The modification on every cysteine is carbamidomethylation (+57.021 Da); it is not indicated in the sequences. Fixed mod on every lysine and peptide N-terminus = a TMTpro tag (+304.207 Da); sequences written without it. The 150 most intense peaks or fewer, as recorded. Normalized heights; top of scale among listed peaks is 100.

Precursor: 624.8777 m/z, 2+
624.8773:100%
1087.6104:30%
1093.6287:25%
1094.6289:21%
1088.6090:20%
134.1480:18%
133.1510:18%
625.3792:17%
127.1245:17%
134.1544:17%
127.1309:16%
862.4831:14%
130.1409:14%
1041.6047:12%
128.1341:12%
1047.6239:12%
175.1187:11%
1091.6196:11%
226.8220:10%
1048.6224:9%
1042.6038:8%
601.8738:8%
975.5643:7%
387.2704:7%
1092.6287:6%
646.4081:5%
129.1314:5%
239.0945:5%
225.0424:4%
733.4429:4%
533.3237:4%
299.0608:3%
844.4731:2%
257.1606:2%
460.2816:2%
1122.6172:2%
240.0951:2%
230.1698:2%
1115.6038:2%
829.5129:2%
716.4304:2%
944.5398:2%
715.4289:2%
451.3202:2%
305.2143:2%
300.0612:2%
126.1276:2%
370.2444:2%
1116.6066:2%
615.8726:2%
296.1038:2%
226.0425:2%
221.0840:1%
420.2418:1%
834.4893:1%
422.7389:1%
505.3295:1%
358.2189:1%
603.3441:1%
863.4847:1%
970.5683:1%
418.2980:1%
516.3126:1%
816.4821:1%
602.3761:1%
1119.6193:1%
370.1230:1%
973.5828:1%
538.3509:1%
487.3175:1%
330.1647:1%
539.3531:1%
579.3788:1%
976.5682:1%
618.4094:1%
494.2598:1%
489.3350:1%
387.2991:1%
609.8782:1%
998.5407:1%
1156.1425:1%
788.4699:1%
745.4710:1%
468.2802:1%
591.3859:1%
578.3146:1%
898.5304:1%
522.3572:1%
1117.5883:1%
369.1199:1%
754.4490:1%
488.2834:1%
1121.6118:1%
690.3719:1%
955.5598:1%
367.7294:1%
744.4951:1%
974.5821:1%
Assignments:
ion	m/z
reporter	126.13
reporter	127.12
reporter	127.13
reporter	128.13
reporter	129.13
reporter	130.14
reporter	133.15
reporter	134.15
reporter	134.15
y1	175.12
y2-NH3	257.16
tag ion	305.21
internal LSE	330.16
y3-NH3	370.24
y3	387.27
b1	420.24
a2	505.33
y4	516.31
b2	533.32
y5	603.34
parent-H2O²⁺	615.87
a3	618.41
parent²⁺	624.88
parent²⁺ 13C	625.38
b3	646.41
b4-H2O	715.43
y6	716.43
b4	733.44
y7	829.51
a5	834.49
b5-H2O	844.47
b5	862.48
b5 13C	863.48
b6	975.56
b6 13C	976.57
Rank 1: S[Formyl]ILSELVR
Probability correct: 90%
Lower-ranked matches: none in contention
Molecular formula: C49[13C]7H98N12[15N]2O17
Monoisotopic mass: 1247.7410 Da
Error: -0.1 ppm
Intensity explained: 57%
Cleavages seen: 7 of 7
Residues the ladder does not order: none

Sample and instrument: Protein cleavage by trypsin. Note that the instrument was Orbitrap Fusion Lumos.